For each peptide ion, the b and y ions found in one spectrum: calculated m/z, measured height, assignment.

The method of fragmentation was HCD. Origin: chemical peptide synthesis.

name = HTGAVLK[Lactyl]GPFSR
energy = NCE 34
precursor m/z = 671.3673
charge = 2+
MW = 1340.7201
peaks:
175.1190 13 y1
239.1139 47 b2
262.1510 2 y2
296.1353 3 b3
367.1725 10 b4
466.2408 7 b5
506.2722 3 y4
563.2936 25 y5
579.3250 4 b6
763.4097 23 y6
779.4410 6 b7
836.4625 2 b8
876.4938 30 y7
975.5622 20 y8
1046.5994 14 y9
1103.6207 100 y10
1167.6157 2 b11
1204.6685 74 y11
$$$$

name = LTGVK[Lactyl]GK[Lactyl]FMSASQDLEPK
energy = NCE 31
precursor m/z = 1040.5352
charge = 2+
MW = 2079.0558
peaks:
147.1128 19 y1
215.1390 24 b2
244.1656 100 y2
272.1605 20 b3
371.2289 34 b4
486.2922 19 y4
553.2634 5 y10^2
571.3450 31 b5
601.3192 22 y5
676.3500 2 b12^2
729.3777 12 y6
755.3663 9 y13^2
816.4098 29 y7
828.4825 12 b7
855.4244 10 y14^2
887.4469 26 y8
933.4693 3 y16^2
974.4789 42 y9
975.5510 9 b8
1105.5194 37 y10
1193.6234 6 b10
1252.5878 57 y11
1264.6606 1 b11
1351.6926 3 b12
1452.7039 18 y12
1509.7253 73 y13
1594.7781 1 b14
1709.8414 19 y14
1808.9099 1 y15
$$$$

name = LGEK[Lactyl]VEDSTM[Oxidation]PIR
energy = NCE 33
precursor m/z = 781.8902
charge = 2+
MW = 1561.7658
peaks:
171.1128 39 b2
175.1190 44 y1
288.2030 9 y2
300.1554 19 b3
385.2558 41 y3
500.2715 51 b4
720.3709 28 y6
835.3978 31 y7
964.4404 100 y8
1063.5088 76 y9
$$$$

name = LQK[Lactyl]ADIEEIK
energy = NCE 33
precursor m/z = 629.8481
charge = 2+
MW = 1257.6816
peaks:
147.1128 29 y1
242.1499 40 b2
260.1969 33 y2
389.2395 18 y3
442.2660 22 b3
509.2768 6 y8^2
518.2820 17 y4
573.3060 8 y9^2
628.3301 5 b5
631.3661 23 y5
746.3931 30 y6
817.4302 70 y7
999.4993 3 b8
1017.5463 100 y8
1145.6049 3 y9
$$$$